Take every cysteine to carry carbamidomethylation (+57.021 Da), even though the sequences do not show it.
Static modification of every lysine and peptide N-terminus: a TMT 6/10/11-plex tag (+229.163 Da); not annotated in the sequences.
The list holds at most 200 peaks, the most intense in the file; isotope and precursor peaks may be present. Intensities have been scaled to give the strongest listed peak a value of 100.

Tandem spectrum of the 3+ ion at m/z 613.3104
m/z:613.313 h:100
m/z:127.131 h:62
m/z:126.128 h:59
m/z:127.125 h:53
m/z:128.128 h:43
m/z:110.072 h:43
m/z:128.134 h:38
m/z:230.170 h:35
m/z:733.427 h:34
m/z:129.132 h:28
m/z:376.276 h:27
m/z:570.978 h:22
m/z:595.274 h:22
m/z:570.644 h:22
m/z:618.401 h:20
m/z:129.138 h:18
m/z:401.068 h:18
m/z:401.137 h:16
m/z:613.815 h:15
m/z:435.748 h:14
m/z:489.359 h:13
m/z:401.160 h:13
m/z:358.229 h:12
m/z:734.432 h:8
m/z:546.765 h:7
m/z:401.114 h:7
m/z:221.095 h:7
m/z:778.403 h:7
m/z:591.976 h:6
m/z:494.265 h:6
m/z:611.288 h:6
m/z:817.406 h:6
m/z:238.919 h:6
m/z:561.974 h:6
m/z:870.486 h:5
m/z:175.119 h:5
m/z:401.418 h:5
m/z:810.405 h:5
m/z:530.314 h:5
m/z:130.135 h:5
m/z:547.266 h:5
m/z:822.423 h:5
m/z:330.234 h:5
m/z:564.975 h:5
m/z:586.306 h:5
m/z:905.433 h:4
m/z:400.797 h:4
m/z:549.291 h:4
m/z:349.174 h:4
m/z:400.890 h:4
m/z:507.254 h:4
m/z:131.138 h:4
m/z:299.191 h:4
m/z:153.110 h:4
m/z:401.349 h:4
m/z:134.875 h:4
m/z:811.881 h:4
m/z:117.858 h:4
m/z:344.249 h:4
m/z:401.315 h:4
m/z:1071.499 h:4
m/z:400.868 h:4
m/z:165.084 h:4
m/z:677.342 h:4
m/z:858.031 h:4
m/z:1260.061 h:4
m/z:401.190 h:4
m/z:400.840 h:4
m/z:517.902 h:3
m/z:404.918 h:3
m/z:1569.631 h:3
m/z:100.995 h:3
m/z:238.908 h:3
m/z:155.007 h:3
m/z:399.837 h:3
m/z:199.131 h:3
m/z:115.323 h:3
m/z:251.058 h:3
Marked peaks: 110.072 immonium H, 126.128 tag reporter, 127.125 tag reporter, 127.131 tag reporter, 128.128 tag reporter, 128.134 tag reporter, 129.132 tag reporter, 129.138 tag reporter, 130.135 tag reporter, 131.138 tag reporter, 230.170 whole tag, 330.234 a1, 358.229 b1, 376.276 y1, 435.748 y5^2, 489.359 y2, 530.314 b3, 591.976 precursor-64^3, 613.313 precursor^3, 618.401 y3, 677.342 b4, 733.427 y4, 734.432 y4 M+1, 817.406 b6-64, 870.486 y5
Leading candidate: QATM(ox)M(ox)GSHDELK
P(correct): 99%
Mods: oxidation on M4 and oxidation on M5
Elemental formula: C70[13C]8H130N18[15N]2O26S2
Calculated mass: 1836.9116 Da
Precursor mass error: -1.2 ppm
Bonds covered: 8 of 11
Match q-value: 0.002
Protein: DNA-directed RNA polymerase I subunit RPA1 (Polr1a, O54889)
Position in protein: 1679-1690
Organism: Rattus norvegicus
Measured neutral mass: 1836.909 Da
Order not fixed by the main ion series: A2-T3, M5-S7

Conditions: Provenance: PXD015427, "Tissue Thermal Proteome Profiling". The sample material stems from Rattus norvegicus. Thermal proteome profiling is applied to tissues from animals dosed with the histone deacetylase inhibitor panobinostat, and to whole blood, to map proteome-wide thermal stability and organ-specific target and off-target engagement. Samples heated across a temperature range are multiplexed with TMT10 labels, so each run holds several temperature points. The digest was prepared with trypsin. Setup: Q Exactive, HCD.